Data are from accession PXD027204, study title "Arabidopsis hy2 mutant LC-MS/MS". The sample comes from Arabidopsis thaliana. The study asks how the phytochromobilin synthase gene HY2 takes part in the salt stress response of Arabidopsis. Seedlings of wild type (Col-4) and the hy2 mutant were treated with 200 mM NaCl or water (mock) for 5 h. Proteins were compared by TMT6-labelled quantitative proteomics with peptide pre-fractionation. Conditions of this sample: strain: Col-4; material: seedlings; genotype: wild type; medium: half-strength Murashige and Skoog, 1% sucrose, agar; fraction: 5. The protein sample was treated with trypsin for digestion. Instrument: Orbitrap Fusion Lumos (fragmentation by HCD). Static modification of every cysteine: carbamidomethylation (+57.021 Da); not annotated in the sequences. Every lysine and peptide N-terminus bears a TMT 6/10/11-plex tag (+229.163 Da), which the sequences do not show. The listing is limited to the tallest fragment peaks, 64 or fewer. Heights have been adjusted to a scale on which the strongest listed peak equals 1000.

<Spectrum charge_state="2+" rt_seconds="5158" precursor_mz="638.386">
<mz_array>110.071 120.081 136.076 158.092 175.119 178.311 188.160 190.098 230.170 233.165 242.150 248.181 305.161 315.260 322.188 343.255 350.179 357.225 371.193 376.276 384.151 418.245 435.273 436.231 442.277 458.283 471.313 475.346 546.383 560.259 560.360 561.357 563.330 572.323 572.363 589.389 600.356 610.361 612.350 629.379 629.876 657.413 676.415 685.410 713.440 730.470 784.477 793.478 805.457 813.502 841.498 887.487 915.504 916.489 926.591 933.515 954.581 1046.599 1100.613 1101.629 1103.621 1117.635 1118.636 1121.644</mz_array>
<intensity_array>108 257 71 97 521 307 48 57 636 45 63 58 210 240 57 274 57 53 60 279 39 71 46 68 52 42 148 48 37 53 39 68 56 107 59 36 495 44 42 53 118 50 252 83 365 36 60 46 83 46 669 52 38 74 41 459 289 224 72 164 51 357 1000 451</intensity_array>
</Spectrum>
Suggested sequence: IQEIQLFR (confident)
Modifications: only the fixed ones
Calculated monoisotopic mass: 1274.7550 Da
Bonds covered: 7 of 7
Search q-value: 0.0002
Neutral mass: 1274.757 Da
Labelled peaks: b5 (841.498); intact tag (230.170); y1 (175.119); b3 (600.356); y7 (933.515); b4 (713.440); b6 (954.581); b1 (343.255); Imm-F (120.081); y5 (676.415); a1 (315.260); y2-NH3 (305.161); b2 (471.313); prec-NH3++ (629.876); y1-NH3 (158.092); y6 (805.457); y7-NH3 (916.489); y3-NH3 (418.245); int. IQ (242.150); int. QEI (371.193); a3 (572.363); y2 (322.188); y4 (563.330); prec-H2O++ (629.379); a5 (813.502); y3 (435.273); a6 (926.591); y7-H2O (915.504)